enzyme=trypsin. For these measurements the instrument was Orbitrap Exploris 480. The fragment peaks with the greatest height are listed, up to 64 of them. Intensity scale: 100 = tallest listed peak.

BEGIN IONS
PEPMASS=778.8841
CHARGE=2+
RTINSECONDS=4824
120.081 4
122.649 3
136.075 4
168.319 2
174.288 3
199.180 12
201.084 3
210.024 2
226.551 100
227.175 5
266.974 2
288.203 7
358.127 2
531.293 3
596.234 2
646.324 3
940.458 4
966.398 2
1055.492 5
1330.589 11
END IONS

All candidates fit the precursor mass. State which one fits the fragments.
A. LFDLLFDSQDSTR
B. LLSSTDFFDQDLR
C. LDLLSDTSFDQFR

The answer is B.

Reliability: confident
Matched peaks:
120.08 → immonium F
199.18 → a2+
227.18 → b2+
288.20 → y2+
531.29 → y4+
646.32 → y5+
940.46 → y7+
1055.49 → y8+
1330.59 → y11+